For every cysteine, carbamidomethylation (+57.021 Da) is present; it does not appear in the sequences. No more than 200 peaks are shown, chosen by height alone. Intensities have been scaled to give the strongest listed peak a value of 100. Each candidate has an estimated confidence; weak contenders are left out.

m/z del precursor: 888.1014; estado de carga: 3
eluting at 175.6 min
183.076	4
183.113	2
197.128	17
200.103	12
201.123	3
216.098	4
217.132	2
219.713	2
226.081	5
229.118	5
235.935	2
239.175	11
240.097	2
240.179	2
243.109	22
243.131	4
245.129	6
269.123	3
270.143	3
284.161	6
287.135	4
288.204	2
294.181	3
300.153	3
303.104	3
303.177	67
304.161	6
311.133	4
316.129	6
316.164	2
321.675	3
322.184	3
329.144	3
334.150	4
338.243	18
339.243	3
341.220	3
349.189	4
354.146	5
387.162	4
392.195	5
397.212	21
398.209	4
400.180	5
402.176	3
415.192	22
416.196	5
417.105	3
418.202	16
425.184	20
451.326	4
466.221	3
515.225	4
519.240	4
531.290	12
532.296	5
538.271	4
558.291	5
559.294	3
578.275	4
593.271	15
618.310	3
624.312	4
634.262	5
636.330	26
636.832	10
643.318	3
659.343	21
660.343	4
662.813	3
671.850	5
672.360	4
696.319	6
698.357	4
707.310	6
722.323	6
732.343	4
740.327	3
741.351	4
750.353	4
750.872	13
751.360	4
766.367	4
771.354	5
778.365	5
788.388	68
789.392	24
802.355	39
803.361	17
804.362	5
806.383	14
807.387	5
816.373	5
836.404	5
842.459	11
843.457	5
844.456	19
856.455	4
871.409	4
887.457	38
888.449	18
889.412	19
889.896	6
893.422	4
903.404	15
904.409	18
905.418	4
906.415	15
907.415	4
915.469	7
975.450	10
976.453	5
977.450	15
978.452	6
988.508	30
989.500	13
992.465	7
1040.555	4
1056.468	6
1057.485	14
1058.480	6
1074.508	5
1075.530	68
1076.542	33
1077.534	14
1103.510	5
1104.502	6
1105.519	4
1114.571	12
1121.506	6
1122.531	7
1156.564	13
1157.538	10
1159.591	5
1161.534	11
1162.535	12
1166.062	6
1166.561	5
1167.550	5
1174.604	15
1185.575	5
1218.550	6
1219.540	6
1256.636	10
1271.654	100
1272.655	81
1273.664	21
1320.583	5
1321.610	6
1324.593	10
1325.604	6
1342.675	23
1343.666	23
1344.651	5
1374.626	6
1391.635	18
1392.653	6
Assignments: internal-TV-H2O (183.113), internal-PV (197.128), internal-AQ (200.103), internal-TV (201.123), internal-TN (216.098), internal-PF-CO (217.132), internal-VE (229.118), internal-NQ (243.109), internal-PF (245.129), b3-H2O+ (269.123), internal-PVS (284.161), b3+ (287.135), y2+ (303.177), internal-EAQ-H2O (311.133), internal-WE (316.129), internal-EAQ (329.144), internal-PFF (392.195), internal-EAQA (400.180), b4+ (415.192), b4+ M+1 (416.196), y3+ (418.202), internal-WEAQ (515.225), y4+ (531.290), y4+ M+1 (532.296), y9++ (538.271), internal-PFFW (578.275), y11++ (636.330), y11++ M+1 (636.832), y5+ (659.343), y5+ M+1 (660.343), y12++ (671.850), y6-NH3+ (771.354), y6+ (788.388), y6+ M+1 (789.392), b7+ (806.383), b7+ M+1 (807.387), y8+ (988.508), b8+ (992.465), y9+ (1075.530), y9+ M+1 (1076.542), b9+ (1121.506), y10+ (1174.604), y11+ (1271.654), y11+ M+1 (1272.655), y11+ M+2 (1273.664), b11+ (1320.583), y12+ (1342.675), b12-NH3+ (1374.626), b12+ (1391.635)
Proposed peptide: ATNQPFFWEAQAPVSTVEQLDQR [99%]
Calculated monoisotopic mass: 2661.2823 Da | Explained intensity: 51% | Cleavages seen: 15 of 22 | From protein: Probable ATP-dependent RNA helicase DDX49 (DDX49, Q9Y6V7) | Residues: 200-222

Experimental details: Taxonomy: Homo sapiens. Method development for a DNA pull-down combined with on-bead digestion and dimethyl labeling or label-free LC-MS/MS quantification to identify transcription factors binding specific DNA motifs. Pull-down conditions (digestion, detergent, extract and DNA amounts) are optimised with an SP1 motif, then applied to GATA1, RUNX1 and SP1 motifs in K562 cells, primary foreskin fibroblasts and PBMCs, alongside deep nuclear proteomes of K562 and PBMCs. Conditions of this sample: strain: K562; treatment: none (nuclear proteome); extract: nuclear extract, FASP digest; method: label-free, SAX fractionation; fraction: SAX pH 3. The fragmentation method was HCD.